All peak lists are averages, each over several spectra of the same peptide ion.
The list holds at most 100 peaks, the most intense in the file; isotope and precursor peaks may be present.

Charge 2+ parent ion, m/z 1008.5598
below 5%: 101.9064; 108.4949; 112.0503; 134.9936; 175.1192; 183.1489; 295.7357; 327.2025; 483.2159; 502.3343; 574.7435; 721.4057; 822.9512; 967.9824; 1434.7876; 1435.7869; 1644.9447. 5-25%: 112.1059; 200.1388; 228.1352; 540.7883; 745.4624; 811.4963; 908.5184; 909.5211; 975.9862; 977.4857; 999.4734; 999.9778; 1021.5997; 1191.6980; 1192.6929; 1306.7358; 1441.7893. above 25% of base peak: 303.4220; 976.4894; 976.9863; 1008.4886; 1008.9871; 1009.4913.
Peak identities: y1 +R (175.1192); y4 +TLL (502.3343); y7 +GSV (745.4624); y8 +Y (908.5184); y9 +L (1021.5997); y11 +GL (1191.6980); y12 +D (1306.7358); y13 +Q (1434.7876); y15 +PI (1644.9447); y15++ (822.9512); b2 +NL (228.1352); a2 (200.1388); y8 isotope (909.5211); y11 isotope (1192.6929); y13 isotope (1435.7869)
Putative peptide: NLSGPIQDGLLYGSVTLLR
ID confidence: 99%
Formula: C90H150N24O28
Theoretical neutral mass: 2015.1051 Da
Intensity explained: 18%

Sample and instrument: The biological source of the sample is Escherichia coli. These are HCD spectra.